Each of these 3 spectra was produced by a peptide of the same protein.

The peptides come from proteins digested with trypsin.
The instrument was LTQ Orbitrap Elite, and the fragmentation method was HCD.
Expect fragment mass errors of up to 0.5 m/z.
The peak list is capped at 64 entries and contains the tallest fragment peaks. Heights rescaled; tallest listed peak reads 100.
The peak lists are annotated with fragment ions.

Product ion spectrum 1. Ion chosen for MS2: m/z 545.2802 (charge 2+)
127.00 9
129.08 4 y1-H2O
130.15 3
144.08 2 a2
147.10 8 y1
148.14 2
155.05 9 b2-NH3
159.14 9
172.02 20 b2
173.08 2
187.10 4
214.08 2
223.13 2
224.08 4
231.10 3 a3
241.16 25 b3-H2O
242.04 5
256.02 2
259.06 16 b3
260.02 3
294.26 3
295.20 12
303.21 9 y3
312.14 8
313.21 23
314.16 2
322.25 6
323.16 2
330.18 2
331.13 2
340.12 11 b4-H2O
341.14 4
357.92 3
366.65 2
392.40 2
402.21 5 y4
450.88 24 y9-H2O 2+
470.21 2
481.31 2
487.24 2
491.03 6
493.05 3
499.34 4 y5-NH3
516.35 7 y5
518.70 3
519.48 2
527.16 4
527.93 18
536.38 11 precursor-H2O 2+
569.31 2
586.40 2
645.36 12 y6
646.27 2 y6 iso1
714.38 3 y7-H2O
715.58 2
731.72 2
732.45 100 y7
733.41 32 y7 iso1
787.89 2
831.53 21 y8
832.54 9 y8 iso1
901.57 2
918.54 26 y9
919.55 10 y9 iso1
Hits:
  GNSVSENVGVK (99%)

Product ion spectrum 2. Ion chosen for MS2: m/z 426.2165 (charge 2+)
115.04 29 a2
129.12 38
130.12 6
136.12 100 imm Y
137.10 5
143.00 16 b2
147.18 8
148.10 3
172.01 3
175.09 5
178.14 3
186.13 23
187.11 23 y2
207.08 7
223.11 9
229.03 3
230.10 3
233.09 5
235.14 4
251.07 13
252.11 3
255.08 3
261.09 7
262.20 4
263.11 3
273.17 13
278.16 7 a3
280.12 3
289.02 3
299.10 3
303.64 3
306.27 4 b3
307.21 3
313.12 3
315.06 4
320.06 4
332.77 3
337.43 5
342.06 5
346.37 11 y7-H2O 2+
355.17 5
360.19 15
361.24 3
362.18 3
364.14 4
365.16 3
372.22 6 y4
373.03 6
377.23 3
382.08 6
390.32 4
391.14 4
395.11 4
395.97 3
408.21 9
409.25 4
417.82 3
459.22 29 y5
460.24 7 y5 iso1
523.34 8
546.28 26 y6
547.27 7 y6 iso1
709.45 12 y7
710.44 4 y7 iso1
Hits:
  AAYSSGKPA (99%)

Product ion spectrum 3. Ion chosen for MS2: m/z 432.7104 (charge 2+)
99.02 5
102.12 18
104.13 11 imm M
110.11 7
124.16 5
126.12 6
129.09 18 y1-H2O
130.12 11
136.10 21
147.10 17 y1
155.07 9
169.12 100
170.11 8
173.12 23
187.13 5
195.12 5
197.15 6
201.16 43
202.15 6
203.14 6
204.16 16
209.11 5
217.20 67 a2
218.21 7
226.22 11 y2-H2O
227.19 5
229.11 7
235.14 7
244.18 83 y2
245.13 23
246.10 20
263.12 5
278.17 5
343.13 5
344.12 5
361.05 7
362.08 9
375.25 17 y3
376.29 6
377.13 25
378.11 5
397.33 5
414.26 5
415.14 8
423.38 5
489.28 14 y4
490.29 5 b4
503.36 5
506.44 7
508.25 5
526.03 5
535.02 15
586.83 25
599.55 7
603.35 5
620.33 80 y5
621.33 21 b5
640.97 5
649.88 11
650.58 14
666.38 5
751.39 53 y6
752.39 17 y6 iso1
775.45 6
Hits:
  LMMNMPK (99%)

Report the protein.
Aldehyde-alcohol dehydrogenase (Ccel_3198, B8I0G2, Ruminiclostridium cellulolyticum).

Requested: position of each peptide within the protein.
AAYSSGKPA (204-212), GNSVSENVGVK (429-439), LMMNMPK (642-648).

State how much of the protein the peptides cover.
They cover 3% of the protein, 27 of its 867 residues.